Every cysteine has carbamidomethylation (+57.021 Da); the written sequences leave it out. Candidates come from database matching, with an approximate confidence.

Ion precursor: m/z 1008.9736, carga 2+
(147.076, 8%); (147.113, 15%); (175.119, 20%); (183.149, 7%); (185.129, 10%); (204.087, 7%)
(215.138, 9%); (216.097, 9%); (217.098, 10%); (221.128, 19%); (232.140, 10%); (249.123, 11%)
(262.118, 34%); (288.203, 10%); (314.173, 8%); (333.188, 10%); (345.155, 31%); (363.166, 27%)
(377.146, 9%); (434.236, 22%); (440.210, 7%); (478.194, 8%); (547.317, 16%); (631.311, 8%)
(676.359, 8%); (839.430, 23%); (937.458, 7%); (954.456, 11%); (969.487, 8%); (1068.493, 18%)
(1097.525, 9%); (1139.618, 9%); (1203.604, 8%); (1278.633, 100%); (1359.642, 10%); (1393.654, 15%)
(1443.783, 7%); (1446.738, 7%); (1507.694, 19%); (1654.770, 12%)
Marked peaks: y1 175.12, int(LT) 215.14, int(NT) 216.10, int(TF-CO) 221.13, y2 232.14, int(TF) 249.12, b2 262.12, y3 333.19, b3-H2O 345.16, b3 363.17, int(FND) 377.15, y4 434.24, int(TFND) 478.19, y5 547.32, y11-NH3^2 631.31, y6 676.36, y7 839.43, y8 954.46, y9 1068.49, y11 1278.63, y12 1393.65, y13 1507.69, y14 1654.77
Top candidate: FNTFNDPLNDYELTTGR 99%
Monoisotopic mass: 2015.9225 Da | Intensity explained: 75% | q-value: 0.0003 | Source protein: SRCR domain-containing protein (C06B8.7, O17575) | Order taken from the database: F1-N2, P7-L8

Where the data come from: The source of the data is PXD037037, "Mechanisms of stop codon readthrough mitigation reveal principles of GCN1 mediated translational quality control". Organisms in this study: Caenorhabditis elegans and Homo sapiens. Cleavage enzyme: trypsin. Acquisition: HCD on Q Exactive HF.